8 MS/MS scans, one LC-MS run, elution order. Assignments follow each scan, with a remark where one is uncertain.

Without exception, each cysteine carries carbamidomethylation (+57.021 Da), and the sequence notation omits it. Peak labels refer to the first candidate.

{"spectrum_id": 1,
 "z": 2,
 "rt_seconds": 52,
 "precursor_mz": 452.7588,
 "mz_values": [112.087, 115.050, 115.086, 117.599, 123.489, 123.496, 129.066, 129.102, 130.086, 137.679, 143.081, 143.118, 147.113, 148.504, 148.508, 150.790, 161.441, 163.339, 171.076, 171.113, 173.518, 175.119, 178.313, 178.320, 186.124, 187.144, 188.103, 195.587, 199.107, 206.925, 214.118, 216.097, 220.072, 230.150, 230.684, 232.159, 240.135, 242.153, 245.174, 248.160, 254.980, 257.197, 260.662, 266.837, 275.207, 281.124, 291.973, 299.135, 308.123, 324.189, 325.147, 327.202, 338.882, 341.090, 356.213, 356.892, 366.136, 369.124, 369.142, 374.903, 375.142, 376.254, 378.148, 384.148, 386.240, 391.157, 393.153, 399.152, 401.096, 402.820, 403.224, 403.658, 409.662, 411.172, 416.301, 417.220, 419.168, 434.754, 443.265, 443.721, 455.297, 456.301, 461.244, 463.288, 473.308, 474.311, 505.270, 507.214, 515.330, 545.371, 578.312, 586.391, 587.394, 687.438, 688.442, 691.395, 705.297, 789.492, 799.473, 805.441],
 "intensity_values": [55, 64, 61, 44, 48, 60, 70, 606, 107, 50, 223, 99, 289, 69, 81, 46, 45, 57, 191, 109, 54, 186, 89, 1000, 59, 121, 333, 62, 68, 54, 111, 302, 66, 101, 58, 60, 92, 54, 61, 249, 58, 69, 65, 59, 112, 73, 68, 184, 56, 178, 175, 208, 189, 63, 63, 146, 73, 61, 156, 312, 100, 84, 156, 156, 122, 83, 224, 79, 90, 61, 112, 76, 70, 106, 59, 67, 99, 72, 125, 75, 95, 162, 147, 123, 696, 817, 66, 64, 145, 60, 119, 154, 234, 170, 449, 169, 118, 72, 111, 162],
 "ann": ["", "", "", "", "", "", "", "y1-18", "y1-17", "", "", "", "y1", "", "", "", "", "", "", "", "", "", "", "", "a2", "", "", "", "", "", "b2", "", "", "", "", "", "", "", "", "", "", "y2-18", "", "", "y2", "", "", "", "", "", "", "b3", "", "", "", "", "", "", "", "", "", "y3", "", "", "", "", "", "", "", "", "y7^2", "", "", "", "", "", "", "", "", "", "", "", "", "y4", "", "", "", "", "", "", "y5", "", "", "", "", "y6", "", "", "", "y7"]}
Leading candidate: VNLDSTKK
Conf.: 0.90
Runners-up: nothing close
Chemical formula: C38H69N11O14
Order not fixed by the main ion series: none

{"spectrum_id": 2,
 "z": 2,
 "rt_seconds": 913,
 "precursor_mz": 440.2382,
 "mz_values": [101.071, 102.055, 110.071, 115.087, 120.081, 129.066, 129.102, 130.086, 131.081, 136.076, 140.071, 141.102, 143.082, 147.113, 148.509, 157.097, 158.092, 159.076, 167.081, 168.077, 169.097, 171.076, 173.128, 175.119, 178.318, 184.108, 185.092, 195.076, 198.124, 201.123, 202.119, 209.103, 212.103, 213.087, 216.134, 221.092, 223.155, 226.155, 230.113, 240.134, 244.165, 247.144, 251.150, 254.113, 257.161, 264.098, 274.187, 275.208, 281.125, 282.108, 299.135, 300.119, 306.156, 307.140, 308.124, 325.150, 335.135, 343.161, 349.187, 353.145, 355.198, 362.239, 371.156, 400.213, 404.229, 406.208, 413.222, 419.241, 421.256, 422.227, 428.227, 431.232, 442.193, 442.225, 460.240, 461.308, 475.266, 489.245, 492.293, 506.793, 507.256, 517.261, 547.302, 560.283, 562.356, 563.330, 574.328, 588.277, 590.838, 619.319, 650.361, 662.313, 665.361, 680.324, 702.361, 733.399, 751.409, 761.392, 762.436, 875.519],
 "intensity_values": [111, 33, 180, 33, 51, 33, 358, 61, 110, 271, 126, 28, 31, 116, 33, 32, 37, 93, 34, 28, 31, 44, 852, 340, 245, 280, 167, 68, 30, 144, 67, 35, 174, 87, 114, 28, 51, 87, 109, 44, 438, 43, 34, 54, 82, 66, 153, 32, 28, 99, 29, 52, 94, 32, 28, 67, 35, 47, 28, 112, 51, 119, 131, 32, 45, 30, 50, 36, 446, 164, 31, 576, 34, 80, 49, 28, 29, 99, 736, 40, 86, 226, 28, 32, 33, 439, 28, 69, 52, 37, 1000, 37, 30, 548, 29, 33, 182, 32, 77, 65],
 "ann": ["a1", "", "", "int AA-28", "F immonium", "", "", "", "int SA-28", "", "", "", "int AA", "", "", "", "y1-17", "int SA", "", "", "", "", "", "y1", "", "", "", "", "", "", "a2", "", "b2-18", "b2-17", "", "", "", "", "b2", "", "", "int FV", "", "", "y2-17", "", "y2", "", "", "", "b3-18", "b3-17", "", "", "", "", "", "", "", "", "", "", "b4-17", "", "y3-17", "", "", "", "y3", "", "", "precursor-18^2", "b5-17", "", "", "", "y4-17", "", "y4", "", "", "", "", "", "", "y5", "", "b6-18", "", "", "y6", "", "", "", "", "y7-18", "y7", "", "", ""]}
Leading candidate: QTSAAFVR
Conf.: 0.70
Runners-up: QTASAFVR (prob. 0.05)
The peaks leave doubt about the order of one residue pair.
Probable second peptide in the scan: KYNTAPAHIAETVSKK, charge 4, m/z 440.24; its peaks: y1 147.11, y2 275.21, y3 362.24, b3 406.21, y4 461.31, b4 507.26, y5 562.36, y7 762.44, y8 875.52

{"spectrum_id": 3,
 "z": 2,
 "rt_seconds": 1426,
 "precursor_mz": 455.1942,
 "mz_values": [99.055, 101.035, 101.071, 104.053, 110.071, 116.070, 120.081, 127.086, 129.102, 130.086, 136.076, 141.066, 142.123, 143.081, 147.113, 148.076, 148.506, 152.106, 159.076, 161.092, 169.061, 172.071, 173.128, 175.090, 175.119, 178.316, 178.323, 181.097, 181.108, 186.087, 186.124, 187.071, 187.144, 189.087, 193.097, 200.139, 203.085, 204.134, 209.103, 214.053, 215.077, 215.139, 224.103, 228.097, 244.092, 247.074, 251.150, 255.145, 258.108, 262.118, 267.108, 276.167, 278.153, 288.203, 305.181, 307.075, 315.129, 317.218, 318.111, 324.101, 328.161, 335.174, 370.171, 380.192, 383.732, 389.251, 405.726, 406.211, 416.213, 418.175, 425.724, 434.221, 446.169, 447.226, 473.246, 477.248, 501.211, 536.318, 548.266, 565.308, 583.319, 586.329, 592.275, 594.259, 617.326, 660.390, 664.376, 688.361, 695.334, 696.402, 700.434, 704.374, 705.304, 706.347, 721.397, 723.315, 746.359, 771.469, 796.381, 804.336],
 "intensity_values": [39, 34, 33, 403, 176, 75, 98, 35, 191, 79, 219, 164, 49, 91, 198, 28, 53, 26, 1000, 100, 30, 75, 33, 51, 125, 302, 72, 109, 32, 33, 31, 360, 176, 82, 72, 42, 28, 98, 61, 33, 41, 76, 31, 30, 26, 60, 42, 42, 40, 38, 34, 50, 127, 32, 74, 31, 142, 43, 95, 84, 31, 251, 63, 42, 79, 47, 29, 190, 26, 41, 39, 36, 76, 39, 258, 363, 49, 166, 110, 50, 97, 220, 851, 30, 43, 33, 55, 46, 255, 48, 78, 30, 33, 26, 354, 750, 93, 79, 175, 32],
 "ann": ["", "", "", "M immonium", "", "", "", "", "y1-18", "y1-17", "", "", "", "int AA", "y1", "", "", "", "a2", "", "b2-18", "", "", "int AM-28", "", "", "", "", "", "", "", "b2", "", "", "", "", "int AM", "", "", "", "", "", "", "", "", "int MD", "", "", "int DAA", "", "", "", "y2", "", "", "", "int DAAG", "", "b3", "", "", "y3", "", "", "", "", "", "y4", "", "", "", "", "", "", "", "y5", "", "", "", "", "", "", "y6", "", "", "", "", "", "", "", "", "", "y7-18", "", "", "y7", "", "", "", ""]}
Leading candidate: DAMDAAGMK
Conf.: 0.99
Runners-up: nothing close
Chemical formula: C35H60N10O14S2
Order not fixed by the main ion series: D1-A2

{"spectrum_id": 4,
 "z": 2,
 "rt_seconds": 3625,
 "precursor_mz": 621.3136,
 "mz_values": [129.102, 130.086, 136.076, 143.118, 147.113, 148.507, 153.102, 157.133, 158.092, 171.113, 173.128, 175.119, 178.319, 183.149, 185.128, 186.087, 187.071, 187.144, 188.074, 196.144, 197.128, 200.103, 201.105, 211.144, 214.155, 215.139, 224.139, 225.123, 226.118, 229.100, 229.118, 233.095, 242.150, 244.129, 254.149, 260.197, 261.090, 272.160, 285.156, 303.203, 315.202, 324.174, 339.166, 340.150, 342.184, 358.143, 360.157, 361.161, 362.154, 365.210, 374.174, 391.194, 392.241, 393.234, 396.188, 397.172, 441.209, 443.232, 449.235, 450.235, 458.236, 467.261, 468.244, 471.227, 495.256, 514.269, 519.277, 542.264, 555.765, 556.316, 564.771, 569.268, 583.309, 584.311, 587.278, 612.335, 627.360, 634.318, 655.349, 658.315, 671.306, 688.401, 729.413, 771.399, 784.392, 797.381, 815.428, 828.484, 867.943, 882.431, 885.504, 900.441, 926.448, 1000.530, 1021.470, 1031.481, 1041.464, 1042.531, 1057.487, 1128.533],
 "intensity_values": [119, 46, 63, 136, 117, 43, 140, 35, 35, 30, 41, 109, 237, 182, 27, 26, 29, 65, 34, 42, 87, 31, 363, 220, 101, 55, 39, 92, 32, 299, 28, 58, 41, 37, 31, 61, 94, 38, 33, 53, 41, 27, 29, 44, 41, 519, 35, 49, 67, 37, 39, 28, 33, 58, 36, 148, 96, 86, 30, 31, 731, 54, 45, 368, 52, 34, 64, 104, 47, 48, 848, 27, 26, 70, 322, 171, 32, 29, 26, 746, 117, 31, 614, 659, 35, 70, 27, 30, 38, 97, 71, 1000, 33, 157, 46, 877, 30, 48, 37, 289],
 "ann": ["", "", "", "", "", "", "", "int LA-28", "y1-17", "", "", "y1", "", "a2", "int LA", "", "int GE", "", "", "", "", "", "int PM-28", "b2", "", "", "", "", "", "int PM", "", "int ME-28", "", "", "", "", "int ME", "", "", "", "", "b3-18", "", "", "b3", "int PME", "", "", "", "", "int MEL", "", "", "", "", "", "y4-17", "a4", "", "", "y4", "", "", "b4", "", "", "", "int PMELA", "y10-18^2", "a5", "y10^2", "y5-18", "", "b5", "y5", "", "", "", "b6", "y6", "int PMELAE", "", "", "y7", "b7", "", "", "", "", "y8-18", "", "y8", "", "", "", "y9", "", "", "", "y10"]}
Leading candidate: IPMELAEPGER
Conf.: 0.99
Runners-up: nothing close
Chemical formula: C53H88N14O18S
Order not fixed by the main ion series: P8-E10

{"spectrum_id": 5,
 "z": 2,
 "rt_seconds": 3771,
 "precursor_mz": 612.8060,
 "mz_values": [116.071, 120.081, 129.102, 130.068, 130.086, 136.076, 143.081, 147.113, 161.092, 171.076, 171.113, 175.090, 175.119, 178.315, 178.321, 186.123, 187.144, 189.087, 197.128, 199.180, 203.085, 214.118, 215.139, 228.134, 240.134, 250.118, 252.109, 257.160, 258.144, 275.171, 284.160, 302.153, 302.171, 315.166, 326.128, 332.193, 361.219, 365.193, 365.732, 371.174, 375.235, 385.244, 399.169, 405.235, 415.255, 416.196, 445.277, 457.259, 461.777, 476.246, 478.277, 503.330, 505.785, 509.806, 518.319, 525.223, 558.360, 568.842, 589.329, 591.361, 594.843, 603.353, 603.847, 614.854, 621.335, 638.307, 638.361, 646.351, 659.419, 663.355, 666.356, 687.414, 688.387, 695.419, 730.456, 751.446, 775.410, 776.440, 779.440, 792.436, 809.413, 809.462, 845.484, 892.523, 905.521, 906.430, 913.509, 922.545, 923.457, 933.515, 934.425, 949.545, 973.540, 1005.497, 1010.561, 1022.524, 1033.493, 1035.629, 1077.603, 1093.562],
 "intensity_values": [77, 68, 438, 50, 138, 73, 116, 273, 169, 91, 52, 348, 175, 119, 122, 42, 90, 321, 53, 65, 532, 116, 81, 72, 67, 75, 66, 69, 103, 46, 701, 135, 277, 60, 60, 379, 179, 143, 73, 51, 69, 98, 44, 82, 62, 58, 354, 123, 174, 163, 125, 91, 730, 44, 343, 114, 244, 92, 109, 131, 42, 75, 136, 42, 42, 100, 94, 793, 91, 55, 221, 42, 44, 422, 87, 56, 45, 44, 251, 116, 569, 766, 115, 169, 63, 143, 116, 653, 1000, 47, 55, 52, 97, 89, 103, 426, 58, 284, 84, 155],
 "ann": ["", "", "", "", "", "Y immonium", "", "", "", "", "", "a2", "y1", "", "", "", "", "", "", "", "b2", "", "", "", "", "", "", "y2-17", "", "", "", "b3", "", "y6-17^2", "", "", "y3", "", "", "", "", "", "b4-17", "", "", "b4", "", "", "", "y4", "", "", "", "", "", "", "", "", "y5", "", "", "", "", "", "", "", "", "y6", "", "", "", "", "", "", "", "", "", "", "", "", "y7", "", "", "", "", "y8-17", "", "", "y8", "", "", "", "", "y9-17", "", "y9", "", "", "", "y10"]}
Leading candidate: MAVNYGLDSVR
Conf.: 0.99
Runners-up: nothing close
Chemical formula: C52H85N15O17S
Order not fixed by the main ion series: S9-V10
Probable second peptide in the scan: STLLNHILGQK, charge 2, m/z 612.36; its peaks: y1 147.11, b2 189.09, y2 275.17, b3 302.17, y3 332.19, b4 415.26, y4 445.28, y5 558.36, b6 666.36, y6 695.42, b7 779.44, y7 809.46, b8 892.52, y8 922.55, b9 949.55, y9 1035.63, b10 1077.60

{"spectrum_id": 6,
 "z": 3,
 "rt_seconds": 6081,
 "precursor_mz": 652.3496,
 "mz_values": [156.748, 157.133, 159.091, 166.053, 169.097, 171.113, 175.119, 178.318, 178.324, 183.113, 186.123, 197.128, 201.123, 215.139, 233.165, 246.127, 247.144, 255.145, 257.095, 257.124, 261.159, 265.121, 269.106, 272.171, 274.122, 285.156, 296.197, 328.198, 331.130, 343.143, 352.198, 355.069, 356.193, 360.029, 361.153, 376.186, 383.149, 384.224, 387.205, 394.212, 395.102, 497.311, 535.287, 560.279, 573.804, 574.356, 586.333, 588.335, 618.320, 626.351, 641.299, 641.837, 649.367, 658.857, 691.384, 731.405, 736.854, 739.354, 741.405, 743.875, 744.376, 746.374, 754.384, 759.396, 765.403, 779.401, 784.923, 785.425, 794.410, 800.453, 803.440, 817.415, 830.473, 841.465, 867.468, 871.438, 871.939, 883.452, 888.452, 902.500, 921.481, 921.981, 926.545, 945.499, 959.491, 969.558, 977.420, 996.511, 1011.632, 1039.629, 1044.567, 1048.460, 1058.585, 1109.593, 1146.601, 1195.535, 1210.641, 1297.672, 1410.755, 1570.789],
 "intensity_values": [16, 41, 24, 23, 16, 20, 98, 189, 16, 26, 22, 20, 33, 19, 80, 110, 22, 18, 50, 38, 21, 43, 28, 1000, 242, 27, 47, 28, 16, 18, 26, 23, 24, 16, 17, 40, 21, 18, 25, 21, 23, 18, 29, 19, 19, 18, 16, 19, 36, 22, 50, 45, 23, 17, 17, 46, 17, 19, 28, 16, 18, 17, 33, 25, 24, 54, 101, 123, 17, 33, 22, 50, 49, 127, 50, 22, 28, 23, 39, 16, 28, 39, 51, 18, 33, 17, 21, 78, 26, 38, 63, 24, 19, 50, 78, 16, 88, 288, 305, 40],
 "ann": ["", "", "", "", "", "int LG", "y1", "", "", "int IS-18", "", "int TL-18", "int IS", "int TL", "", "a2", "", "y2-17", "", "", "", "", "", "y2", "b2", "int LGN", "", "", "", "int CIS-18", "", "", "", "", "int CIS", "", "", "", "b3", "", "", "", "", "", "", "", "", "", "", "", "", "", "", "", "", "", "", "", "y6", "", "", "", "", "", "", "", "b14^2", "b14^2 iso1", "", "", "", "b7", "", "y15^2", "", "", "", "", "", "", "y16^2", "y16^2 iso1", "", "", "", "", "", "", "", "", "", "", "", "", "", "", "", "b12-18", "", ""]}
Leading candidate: LCISTLEILGNTRPDPR
Conf.: 0.99
Runners-up: nothing close
Chemical formula: C83H143N25O27S
Order not fixed by the main ion series: S4-E7, I8-N11, T12-P14

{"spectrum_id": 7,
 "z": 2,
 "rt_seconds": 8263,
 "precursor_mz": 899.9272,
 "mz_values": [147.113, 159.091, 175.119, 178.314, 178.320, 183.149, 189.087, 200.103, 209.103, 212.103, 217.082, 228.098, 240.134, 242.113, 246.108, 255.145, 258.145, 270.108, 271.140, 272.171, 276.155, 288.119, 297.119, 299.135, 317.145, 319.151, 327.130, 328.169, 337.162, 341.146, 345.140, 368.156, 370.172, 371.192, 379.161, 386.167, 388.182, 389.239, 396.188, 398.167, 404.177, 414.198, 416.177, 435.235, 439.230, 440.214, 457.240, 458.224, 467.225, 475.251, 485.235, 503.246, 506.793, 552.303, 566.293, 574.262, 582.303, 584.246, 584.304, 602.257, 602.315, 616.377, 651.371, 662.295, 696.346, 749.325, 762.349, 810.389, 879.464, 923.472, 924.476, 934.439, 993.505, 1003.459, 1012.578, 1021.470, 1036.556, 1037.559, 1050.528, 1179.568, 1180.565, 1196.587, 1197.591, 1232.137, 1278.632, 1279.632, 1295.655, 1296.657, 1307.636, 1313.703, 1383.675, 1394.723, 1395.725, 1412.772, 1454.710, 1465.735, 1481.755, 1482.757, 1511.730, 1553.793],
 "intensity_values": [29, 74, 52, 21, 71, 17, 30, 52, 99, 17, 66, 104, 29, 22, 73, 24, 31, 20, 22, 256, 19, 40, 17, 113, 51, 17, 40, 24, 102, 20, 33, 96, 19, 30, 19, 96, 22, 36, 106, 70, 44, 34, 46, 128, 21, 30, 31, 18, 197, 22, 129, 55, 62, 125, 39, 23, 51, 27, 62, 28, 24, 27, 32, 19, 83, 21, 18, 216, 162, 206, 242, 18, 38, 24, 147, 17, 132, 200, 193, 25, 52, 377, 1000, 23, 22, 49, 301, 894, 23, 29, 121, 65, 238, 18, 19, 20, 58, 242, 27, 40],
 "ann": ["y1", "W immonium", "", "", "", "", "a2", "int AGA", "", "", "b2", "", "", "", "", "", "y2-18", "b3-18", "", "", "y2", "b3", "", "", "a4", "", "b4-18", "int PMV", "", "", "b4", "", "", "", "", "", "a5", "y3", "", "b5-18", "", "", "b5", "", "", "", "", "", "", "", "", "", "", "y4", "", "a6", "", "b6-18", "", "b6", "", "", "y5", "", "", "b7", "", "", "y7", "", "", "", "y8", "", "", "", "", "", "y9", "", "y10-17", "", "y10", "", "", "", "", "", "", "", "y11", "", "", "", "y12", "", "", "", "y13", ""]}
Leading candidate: SEAGAWFGNPMVYLEK
Conf.: 0.99
Runners-up: nothing close
Chemical formula: C83H119N19O24S
Order not fixed by the main ion series: S1-E2, P10-M11

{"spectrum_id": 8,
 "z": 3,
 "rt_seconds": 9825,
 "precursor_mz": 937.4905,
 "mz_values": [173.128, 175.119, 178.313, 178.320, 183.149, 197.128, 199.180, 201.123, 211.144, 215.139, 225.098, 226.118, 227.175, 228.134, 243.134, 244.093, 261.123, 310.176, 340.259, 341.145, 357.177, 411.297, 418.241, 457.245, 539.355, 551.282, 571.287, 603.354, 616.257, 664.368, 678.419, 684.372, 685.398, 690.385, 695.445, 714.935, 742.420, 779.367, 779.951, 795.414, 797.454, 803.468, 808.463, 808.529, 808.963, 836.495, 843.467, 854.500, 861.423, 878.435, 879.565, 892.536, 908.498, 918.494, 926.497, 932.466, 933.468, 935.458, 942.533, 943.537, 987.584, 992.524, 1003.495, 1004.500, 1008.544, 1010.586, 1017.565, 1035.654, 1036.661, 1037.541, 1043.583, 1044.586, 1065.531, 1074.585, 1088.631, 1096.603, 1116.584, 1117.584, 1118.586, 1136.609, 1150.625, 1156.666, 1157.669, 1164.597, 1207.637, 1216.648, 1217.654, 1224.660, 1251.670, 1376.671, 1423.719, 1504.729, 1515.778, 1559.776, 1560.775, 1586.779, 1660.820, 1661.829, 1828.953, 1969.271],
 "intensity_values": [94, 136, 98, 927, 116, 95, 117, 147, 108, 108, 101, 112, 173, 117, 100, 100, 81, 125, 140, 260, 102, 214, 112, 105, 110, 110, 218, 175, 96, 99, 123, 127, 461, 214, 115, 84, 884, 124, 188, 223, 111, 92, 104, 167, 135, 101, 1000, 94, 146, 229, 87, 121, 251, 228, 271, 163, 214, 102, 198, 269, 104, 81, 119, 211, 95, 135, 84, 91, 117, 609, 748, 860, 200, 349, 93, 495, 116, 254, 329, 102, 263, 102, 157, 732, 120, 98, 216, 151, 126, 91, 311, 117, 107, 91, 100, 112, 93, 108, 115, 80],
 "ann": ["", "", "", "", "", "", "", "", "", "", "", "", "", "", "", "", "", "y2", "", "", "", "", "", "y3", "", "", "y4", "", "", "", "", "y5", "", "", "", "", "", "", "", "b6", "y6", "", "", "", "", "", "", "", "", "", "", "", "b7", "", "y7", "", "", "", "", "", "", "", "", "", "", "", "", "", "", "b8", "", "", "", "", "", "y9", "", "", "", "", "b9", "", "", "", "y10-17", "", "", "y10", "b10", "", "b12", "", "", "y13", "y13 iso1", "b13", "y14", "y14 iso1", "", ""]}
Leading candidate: RFISQYLELTGDYQGLELLNFYK
Conf.: 0.90
Runners-up: nothing close
Chemical formula: C132H196N30O38
Order not fixed by the main ion series: R1-Y6, G11-D12, G15-L16, Y22-K23
Probable second peptide in the scan: GELNELVLAAACIAGVDR, charge 2, m/z 935.99; its peaks: y1 175.12, y8 861.42, y9 932.47, y10 1003.50, y11 1116.58

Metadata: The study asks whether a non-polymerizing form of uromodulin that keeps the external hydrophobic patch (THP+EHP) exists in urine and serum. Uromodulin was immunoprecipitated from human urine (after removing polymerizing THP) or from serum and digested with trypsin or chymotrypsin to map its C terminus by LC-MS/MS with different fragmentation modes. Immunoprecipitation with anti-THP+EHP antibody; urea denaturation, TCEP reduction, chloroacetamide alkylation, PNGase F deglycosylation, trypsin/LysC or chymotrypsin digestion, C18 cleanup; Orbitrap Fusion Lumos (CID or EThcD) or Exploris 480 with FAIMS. Recorded for this sample: organism: Homo sapiens; method: Orbitrap Fusion Lumos, trypsin digest, EThcD. Proteolytic enzyme: trypsin. MS/MS fragmentation: HCD.